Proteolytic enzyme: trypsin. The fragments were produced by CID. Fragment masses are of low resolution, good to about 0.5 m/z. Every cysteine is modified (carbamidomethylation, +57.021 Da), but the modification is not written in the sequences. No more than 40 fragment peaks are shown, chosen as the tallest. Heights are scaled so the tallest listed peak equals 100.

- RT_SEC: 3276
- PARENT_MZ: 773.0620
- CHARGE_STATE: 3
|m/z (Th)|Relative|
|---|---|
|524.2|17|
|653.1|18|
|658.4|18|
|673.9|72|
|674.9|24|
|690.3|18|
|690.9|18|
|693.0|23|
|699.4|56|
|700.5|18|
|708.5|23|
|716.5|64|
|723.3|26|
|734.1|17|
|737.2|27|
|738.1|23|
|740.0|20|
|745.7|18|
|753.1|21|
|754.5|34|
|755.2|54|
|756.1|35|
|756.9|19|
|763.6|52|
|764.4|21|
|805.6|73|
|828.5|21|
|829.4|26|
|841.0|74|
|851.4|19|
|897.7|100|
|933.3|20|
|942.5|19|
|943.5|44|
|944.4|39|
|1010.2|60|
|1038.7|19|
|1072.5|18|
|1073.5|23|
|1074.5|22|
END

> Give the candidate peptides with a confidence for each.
{"VAAGPGAIAPDAPAVHAPVMAYDR": "high, 99%"}

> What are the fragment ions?
y4 or b7 (524.2) | y20^3 (673.9) | y21^3 (693.0) | y13^2 (699.4) | b9 (708.5) | y22^3 (716.5) | b17^2 (734.1) | y6 (754.5) | b10 or y15^2 (805.6) | y16^2 (841.0) | y7 (851.4) | y17^2 or b20^2 (897.7) | y18^2 or b21^2 (933.3) | y20^2 (1010.2) | y21^2 (1038.7) | b23^2 (1072.5)

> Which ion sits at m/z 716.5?
The signal at m/z 716.5 corresponds to y22^3, namely the last 22 residues (AGPGAIAPDAPAVHAPVMAYDR), charge 3+.